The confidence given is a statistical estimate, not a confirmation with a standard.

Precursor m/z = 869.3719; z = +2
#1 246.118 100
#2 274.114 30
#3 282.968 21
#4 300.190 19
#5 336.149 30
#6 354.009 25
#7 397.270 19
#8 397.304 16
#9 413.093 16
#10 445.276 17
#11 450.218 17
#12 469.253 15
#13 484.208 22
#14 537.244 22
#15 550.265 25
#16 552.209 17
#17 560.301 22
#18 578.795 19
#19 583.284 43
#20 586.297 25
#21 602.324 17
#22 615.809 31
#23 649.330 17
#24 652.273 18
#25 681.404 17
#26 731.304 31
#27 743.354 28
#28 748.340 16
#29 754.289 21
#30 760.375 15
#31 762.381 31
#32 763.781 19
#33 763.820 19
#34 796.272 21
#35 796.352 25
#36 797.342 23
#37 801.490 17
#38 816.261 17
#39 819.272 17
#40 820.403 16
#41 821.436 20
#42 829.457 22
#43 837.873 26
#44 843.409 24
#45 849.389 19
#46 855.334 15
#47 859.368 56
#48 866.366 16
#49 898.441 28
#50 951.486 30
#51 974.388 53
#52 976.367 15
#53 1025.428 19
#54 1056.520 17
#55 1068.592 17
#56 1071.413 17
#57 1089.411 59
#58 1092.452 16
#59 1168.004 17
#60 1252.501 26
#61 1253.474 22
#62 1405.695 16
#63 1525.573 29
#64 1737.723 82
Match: LVSWYDN(+0.98)EM(+15.99)GYSTR
Confidence: 0.99
Mass error: -3.4 ppm
Share of listed intensity explained: 22%
Bond coverage: 7 of 13
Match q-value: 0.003
Stretches of unproven order: L1-V2, E8-M9, G10-R14
Peak labels:
583.284	y5
859.368	y7
974.388	y8
1089.411	y9
1252.501	y10
1525.573	y12
300.190	b3
649.330	b5
1071.413	y9-H2O
754.289	y12-H2O++
552.209	internal-SWYD

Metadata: Taxonomy: Nicotiana benthamiana. The sample: material: leaf; treatment: TurboID-EYFP-p14 (bait); extract: streptavidin enrichment of biotinylated proteins; dose: 200 µM biotin; time: 40 h post-infiltration plus 6 h biotin; method: timsTOF Pro 2, DDA. Proteolysis was carried out with trypsin.